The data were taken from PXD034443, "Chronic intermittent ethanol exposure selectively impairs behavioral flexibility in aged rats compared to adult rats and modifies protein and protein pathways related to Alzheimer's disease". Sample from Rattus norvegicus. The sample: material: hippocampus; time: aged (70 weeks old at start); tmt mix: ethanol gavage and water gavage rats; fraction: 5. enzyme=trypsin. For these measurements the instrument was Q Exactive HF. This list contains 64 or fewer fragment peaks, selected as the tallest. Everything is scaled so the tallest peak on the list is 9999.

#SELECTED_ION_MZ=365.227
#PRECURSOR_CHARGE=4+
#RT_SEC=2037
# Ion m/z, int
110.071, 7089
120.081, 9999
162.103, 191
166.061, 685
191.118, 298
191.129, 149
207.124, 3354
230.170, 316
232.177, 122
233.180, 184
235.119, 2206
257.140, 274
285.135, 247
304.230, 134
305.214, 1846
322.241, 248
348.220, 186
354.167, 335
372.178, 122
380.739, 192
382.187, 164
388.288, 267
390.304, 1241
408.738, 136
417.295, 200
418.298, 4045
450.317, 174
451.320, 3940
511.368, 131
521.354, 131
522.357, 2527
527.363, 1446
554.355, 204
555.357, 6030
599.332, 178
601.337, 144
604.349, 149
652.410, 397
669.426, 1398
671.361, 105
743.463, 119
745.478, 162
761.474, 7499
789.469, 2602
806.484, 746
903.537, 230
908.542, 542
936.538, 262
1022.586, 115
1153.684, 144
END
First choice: [TMTpro]-LHPHFAK[TMTpro]
Conf.: 0.99
Mods: a TMTpro tag on the N-terminus and a TMTpro tag on K7; Calculated monoisotopic mass: 1456.8800 Da; Matched intensity: 92%; Bonds covered: 6 of 6; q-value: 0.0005; Order taken from the database: none
Ion assignments:
y1: 451.320
y2: 522.357
y3: 669.426
y4: 806.484
y5: 903.537
b1: 418.298
b2: 555.357
b3: 652.410
b4: 789.469
b5: 936.538
a1: 390.304
a2: 527.363
a4: 761.474
a5: 908.542
HP-CO internal: 207.124
HP internal: 235.119
HF-CO internal: 257.140
HF internal: 285.135
HPH internal: 372.178
PHF internal: 382.187
imm(H): 110.071
imm(F): 120.081
cleaved tag: 305.214